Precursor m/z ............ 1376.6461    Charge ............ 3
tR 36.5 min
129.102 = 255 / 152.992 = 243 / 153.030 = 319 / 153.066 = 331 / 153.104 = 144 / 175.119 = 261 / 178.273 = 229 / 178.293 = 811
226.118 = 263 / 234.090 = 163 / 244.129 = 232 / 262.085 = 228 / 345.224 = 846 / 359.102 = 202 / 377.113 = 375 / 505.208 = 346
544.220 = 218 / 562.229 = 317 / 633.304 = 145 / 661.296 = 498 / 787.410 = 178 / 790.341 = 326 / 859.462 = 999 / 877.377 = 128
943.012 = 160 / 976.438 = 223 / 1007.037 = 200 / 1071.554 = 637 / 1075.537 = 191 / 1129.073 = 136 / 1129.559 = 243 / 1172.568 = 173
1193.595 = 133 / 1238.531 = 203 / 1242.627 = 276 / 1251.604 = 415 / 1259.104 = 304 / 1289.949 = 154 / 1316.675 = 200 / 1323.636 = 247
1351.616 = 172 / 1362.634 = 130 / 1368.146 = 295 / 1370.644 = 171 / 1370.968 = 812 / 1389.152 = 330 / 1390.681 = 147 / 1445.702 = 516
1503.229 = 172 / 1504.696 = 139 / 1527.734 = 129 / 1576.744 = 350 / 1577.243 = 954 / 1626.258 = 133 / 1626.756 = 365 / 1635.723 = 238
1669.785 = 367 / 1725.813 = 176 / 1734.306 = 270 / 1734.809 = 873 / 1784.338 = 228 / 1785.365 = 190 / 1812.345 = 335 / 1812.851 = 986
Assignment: C[Carbamidomethyl]TDKGVESVFDIMEMEDEERNALLQLTDSQIADVAR
Est. probability: 99%
Elemental formula: C171H279N47O65S3
Calculated mass: 4126.9133 Da
Intensity explained: 69%
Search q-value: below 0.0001
From protein: U5 small nuclear ribonucleoprotein 200 kDa helicase (Snrnp200, Q6P4T2)
Residues the ladder does not order: C1-T2, F10-D11, E19-L24, Q25-L26, T27-D28, S29-D33, V34-A35
Peak annotations:
ion	m/z
y1	175.119
a2	234.090
int(DK)	244.129
b2	262.085
y3	345.224
b3-H2O	359.102
b3	377.113
b4	505.208
b5-H2O	544.220
b5	562.229
a6	633.304
b6	661.296
b7	790.341
y8	859.462
b8	877.377
b9	976.438
y18++	1007.037
y19++	1071.554
y10	1075.537
y20++	1129.073
y21++	1193.595
b11	1238.531
y22++	1259.104
y12	1316.675
y23++	1323.636
b12	1351.616
precursor-H2O+++	1370.644
precursor-NH3+++	1370.968
y24++	1389.152
y25++	1445.702
y27++	1576.744
y27++ 13C	1577.243
y29++	1669.785
y30-NH3++	1725.813
y30++	1734.306
y30++ 13C	1734.809
y32++	1812.345
y32++ 13C	1812.851

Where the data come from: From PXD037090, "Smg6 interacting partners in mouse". Sample from Mus musculus. Experimental condition: material: chromatoid body from testis; genotype: Smg6 germ-cell conditional knockout (Ngn3-Cre); extract: DDX4 immunoprecipitation (chromatoid body isolation). The peptides result from digestion with trypsin. The measurements used LTQ Orbitrap Elite as the mass spectrometer and HCD for fragmentation.